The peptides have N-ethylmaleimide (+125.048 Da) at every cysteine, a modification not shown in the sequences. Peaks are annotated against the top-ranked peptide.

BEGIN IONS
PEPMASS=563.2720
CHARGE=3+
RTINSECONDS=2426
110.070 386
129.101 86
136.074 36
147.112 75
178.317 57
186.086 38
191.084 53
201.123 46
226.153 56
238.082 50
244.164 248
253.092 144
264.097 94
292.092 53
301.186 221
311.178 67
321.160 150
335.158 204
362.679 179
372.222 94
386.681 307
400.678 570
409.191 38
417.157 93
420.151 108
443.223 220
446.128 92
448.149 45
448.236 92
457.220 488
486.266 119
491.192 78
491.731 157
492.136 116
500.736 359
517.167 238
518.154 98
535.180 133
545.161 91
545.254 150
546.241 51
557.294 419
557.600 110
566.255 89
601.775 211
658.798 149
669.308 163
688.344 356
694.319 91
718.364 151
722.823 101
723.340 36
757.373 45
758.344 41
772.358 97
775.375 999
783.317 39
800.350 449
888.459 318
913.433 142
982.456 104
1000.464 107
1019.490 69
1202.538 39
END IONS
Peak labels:
775.375,y8
400.678,b6^2
457.220,b7^2
800.350,b6
110.070,imm(H)
500.736,b8^2
688.344,y7
888.459,y9
244.164,y2
301.186,y3
601.775,b10^2
335.158,b5^2
669.308,b5
491.731,b8-18^2
718.364,y13^2
658.798,b11^2
253.092,b2
913.433,b7
486.266,y5
557.600,precursor-17^3
1000.464,b8
982.456,b8-18
722.823,b13^2
772.358,a6
372.222,y4
694.319,b12^2
566.255,b9^2
129.101,y1-18
147.112,y1
1019.490,y10
226.153,y2-18
201.123,LS internal
757.373,y8-18
758.344,y8-17
783.317,b6-17
1202.538,b10
409.191,b3
186.086,AN internal
136.074,imm(Y)
Call: HDRPYMLSMANAGPK
Match confidence: 0.99
Monoisotopic mass: 1686.7970 Da
Error: -1.7 ppm
Cleavages seen: 12 of 14
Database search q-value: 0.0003
Measured neutral mass: 1686.794 Da
Stretches of unproven order: H1-D2, P4-Y5

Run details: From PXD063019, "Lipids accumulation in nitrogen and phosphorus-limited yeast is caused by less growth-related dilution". Species in the dataset: Yarrowia lipolytica and Rhodotorula toruloides. Peptides were produced with trypsin as the protease. Fragmentation was done with HCD.